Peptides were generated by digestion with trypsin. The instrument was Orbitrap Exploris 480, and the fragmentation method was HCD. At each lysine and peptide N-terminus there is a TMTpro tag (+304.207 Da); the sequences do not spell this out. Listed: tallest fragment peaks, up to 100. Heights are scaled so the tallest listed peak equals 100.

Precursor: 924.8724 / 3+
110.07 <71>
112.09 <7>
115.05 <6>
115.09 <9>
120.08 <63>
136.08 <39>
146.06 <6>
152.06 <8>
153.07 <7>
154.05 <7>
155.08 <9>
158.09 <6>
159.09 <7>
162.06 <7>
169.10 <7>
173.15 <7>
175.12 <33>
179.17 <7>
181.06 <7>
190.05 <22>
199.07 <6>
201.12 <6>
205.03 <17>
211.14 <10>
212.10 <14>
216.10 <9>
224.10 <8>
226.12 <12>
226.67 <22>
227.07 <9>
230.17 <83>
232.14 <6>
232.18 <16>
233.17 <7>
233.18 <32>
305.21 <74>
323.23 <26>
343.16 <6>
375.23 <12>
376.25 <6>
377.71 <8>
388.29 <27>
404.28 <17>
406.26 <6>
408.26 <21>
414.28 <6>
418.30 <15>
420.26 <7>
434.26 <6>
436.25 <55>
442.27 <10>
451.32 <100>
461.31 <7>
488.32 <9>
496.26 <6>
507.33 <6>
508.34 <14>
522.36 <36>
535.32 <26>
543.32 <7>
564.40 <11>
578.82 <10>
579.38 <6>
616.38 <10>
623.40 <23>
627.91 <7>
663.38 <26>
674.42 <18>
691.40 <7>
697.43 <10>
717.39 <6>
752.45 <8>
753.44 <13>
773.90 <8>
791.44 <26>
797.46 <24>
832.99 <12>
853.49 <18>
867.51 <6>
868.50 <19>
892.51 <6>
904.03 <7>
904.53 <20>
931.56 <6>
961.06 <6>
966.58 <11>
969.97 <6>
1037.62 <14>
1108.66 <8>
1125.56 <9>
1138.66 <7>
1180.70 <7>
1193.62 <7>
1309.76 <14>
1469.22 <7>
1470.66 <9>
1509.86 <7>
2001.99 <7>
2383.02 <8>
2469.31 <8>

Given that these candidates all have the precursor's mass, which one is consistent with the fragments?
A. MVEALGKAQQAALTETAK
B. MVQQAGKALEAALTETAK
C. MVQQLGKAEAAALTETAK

MVQQLGKAEAAALTETAK (C). Counting the matched b and y ions gives 13 for A, 15 for B and 18 for C.

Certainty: firm
Annotation:
mz,ion
305.21,tag ion
343.16,int. AEAA
408.26,a1
436.25,b1
451.32,y1
507.33,a2
522.36,y2
535.32,b2
623.40,y3
663.38,b3
697.43,b7 2+
752.45,y4
791.44,b4
797.46,b9 2+
832.99,b10 2+
853.49,y5
868.50,b11 2+
904.03,b12 2+
904.53,b5
966.58,y6
1037.62,y7
1108.66,y8